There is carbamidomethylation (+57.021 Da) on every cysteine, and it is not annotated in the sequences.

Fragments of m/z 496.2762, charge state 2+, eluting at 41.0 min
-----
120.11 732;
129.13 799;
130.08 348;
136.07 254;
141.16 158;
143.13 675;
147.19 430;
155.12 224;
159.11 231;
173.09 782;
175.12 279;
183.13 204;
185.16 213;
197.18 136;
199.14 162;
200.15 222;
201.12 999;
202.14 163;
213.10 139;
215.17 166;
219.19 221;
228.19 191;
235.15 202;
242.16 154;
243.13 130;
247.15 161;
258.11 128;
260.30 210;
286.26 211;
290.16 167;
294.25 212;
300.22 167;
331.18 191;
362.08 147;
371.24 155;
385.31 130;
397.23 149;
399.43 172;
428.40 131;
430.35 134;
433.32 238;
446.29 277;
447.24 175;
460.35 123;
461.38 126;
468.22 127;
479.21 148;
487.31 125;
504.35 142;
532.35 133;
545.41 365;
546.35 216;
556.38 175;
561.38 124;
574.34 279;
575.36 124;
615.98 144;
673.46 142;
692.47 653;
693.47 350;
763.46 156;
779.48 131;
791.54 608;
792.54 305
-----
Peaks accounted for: 147.19 (y1 +K), 260.30 (y2 +L), 331.18 (y3 +A), 446.29 (y4 +D), 545.41 (y5 +V), 692.47 (y6 +F), 791.54 (y7 +V), 201.12 (b2 +AE), 300.22 (b3 +V), 129.13 (y1-H2O), 183.13 (b2-H2O), 173.09 (a2), 487.31 (prec-H2O 2+), 120.11 (imm F), 693.47 (y6 iso1), 792.54 (y7 iso1)
Candidates:
* AEVFVDALK (0.99)
PTMs: none | Elemental formula: C46H74N10O14 | Calculated monoisotopic mass: 990.5386 Da | Intensity explained: 45% | Bond coverage: 7 of 8 | Protein's organism: Exaiptasia diaphana

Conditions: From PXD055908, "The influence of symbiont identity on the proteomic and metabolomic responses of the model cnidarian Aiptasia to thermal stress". The origin of the sample is Exaiptasia diaphana. Sample details: material: host tissue fraction (symbionts removed). The enzyme used for digestion was trypsin. Instrument = Orbitrap Fusion Lumos; fragmentation = HCD. Expect fragment mass errors of up to 0.5 m/z.